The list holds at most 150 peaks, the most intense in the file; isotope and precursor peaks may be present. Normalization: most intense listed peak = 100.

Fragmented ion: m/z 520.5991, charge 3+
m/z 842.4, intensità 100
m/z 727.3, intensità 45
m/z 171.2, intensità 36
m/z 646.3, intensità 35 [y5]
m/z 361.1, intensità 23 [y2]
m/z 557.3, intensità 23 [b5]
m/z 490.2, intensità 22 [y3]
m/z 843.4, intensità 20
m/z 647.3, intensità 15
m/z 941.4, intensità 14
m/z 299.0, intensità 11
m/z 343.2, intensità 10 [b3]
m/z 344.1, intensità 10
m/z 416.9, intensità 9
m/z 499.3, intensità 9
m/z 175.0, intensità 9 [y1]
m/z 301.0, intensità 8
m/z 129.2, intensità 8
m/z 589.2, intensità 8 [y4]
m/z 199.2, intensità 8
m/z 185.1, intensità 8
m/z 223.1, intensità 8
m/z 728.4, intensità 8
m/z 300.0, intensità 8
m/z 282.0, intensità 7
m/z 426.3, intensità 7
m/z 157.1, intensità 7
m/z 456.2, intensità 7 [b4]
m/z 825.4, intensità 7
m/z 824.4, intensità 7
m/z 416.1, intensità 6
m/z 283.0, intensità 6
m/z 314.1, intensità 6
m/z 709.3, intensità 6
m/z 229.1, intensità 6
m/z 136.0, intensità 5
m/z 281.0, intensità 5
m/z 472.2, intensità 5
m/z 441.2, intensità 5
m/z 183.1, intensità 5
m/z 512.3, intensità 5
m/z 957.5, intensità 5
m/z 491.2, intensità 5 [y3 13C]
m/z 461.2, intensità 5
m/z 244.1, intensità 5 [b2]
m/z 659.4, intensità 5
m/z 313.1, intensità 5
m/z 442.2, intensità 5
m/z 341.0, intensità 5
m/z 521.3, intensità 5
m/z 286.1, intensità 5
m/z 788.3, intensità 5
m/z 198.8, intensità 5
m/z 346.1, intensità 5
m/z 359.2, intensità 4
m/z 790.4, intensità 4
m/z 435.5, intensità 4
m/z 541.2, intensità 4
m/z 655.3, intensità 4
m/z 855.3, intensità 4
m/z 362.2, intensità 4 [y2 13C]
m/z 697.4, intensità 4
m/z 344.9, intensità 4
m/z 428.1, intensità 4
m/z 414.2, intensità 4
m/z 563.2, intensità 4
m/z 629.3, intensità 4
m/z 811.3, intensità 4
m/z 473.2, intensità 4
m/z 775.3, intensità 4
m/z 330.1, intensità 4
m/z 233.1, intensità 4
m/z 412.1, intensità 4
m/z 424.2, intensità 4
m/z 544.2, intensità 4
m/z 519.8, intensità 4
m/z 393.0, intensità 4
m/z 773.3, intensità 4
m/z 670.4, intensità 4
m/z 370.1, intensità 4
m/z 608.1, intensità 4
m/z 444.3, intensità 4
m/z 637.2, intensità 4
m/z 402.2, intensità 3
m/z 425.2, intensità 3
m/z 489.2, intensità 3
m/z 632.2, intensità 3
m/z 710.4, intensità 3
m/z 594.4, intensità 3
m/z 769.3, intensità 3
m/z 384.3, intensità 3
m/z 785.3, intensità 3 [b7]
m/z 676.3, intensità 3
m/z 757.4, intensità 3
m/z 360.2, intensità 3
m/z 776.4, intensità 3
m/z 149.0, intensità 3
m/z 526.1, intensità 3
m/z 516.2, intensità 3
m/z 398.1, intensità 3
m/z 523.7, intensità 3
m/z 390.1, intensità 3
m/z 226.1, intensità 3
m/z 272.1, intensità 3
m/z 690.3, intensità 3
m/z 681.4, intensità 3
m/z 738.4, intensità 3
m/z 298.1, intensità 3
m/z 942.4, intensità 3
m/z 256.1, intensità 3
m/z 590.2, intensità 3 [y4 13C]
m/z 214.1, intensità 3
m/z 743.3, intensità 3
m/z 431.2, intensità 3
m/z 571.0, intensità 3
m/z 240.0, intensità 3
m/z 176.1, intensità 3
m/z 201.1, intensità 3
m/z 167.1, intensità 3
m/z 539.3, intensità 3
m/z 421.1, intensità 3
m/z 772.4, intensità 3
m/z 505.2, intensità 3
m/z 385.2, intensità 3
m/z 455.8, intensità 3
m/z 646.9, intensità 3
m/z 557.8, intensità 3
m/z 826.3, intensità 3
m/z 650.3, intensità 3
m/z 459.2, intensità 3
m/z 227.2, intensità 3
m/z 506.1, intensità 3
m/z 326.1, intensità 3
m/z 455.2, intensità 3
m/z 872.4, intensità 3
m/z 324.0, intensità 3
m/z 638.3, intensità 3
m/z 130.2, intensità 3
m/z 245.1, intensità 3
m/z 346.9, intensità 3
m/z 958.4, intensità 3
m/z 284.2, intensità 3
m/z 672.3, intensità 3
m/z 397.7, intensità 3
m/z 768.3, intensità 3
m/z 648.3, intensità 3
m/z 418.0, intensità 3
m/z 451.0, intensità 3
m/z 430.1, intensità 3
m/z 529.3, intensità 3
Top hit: DKVITNNEGVEWR (confidence 99%)
Chemical formula: C67H106N20O23 | Precursor mass error: +1.0 ppm | Matched intensity: 17% | Protein match: Pathogenesis related protein-like (Tery_2575, Q111Q2) | Residues: 21-33 | Protein's organism: Trichodesmium erythraeum | Neutral mass: 1558.775 Da

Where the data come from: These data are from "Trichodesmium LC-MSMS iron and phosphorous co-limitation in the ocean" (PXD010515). The sample is from Trichodesmium erythraeum IMS101. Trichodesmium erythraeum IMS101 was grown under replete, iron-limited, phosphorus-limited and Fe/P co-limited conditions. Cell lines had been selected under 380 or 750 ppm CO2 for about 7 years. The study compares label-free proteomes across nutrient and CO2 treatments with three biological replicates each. Conditions of this sample: strain: IMS101. The peptides result from digestion with trypsin. Instrument for these spectra: Orbitrap Fusion. Expect fragment mass errors of up to 0.5 m/z.